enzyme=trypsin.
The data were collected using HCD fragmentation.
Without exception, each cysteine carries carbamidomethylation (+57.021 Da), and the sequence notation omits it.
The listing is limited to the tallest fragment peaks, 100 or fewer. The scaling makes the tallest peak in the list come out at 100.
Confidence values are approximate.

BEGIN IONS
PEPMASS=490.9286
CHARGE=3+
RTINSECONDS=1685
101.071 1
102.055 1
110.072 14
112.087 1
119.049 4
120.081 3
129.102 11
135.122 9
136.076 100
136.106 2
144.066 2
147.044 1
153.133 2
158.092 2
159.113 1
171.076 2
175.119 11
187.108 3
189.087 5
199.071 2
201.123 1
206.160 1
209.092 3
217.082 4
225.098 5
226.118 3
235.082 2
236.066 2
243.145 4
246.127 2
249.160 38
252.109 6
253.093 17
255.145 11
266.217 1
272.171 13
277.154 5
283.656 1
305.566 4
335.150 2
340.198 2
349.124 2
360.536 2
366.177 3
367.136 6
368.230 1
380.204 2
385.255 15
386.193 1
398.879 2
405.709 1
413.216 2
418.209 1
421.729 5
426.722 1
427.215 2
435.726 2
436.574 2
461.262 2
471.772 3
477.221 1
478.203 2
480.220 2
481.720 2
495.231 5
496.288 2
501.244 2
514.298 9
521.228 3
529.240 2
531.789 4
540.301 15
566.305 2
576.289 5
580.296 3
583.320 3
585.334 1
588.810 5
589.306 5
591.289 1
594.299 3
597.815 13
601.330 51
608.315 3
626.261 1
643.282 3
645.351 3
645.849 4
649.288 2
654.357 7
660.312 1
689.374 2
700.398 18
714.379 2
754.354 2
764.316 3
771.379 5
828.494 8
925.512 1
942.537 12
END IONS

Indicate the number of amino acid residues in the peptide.
12 amino acid residues.

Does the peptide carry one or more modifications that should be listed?
No.

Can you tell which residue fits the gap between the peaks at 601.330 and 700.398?
The spacing of 99.068 matches valine (V), whose residue mass is 99.068.

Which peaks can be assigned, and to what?
* 175.119 = y1 +R
* 272.171 = y2 +P
* 385.255 = y3 +L
* 514.298 = y4 +E
* 601.330 = y5 +S
* 700.398 = y6 +V
* 828.494 = y7 +K
* 942.537 = y8 +N
* 471.772 = y8(2+)
* 540.301 = y9(2+) +H
* 360.536 = y9(3+)
* 597.815 = y10(2+) +D
* 398.879 = y10(3+)
* 654.357 = y11(2+) +L
* 436.574 = y11(3+)
* 277.154 = b2 +YL
* 529.240 = b4 +DH
* 643.282 = b5 +N
* 771.379 = b6 +K
* 386.193 = b6(2+)
* 435.726 = b7(2+) +V
* 158.092 = y1-NH3
* 255.145 = y2-NH3
* 368.230 = y3-NH3
* 496.288 = y4-H2O
* 583.320 = y5-H2O
* 925.512 = y8-NH3
* 531.789 = y9-NH3(2+)
* 588.810 = y10-H2O(2+)
* 589.306 = y10-NH3(2+)
* 645.351 = y11-H2O(2+)
* 645.849 = y11-NH3(2+)
* 626.261 = b5-NH3
* 754.354 = b6-NH3
* 426.722 = b7-H2O(2+)
* 427.215 = b7-NH3(2+)
* 249.160 = a2
* 501.244 = a4
* 159.113 = internal-VS-CO
* 187.108 = internal-VS
* 189.087 = internal-SE-CO
* 199.071 = internal-SE-H2O
* 217.082 = internal-SE
* 225.098 = internal-DH-CO
* 243.145 = internal-NK
* 252.109 = internal-HN
* 253.093 = internal-DH
* 366.177 = internal-LDH
* 367.136 = internal-DHN
* 380.204 = internal-HNK
* 480.220 = internal-LDHN
* 495.231 = internal-DHNK
* 102.055 = E immonium
* 110.072 = H immonium
* 112.087 = R-NH3 immonium
* 136.076 = Y immonium

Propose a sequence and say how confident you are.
{"YLDHNKVSELPR": 0.99}